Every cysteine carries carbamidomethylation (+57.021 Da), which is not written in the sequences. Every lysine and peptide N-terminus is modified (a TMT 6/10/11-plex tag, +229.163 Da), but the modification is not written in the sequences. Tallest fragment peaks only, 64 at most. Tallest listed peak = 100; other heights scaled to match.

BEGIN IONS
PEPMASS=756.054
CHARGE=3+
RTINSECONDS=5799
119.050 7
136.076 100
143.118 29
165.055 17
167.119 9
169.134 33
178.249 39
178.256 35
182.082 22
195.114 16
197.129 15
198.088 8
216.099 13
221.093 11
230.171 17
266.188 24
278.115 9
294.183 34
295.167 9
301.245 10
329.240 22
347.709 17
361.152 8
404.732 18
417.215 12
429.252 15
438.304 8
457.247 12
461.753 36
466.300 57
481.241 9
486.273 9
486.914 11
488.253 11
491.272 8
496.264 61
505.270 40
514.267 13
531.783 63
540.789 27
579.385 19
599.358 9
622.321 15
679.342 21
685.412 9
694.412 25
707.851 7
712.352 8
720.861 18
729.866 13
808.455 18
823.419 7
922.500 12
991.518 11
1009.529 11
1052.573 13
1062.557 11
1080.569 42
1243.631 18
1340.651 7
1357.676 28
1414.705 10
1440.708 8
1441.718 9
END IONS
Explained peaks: immonium Y 136.076 | b_8-H2O^2+ 531.783 | b_7-H2O^2+ 496.264 | b_2 466.300 | b_8 1080.569 | b_7^2+ 505.270 | b_6^2+ 461.753 | int PPV 294.183 | int PV-CO 169.134 | b_10 1357.676 | b_8^2+ 540.789 | b_4 694.412 | b_1 329.240 | y_1 182.082 | b_10^2+ 679.342 | b_3 579.385 | b_5 808.455 | b_9 1243.631 | b_5^2+ 404.732 | b_11-H2O^2+ 720.861 | b_4^2+ 347.709 | cleaved tag 230.171 | int PP 195.114 | int PV 197.129 | b_9^2+ 622.321 | int PPVYG 514.267 | a_8 1052.573 | b_11^2+ 729.866 | int NT 216.099 | int PPVY 457.247 | int PVYG 417.215 | b_6 922.500 | b_7 1009.529 | b_7-H2O 991.518 | int YG 221.093 | b_8-H2O 1062.557 | a_1 301.245 | b_11-H2O M+1 1441.718 | int YN 278.115 | y_2 295.167 | int PP-CO 167.119 | b_11-H2O 1440.708 | int NT-H2O 198.088 | a_2 438.304 | b_10-NH3 1340.651
ID: VHLDNNSAYNTPPVYGIY
ID confidence: 99%
Elemental formula: C101[13C]4H153N24[15N]O31
Theoretical neutral mass: 2265.1269 Da
Intensity explained: 78%
Protein: Phosphoserine aminotransferase (serC, B8FWT2)
Position in protein: 228-245
Residues the ladder does not order: P12-G16

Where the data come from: Organism: Desulfitobacterium hafniense DCB-2. Sample details: strain: DCB-2; material: cells; extract: OFF-Gel peptide fraction; fraction: 04. Proteolysis: trypsin. The instrument was Orbitrap Fusion Lumos, and the fragmentation method was HCD.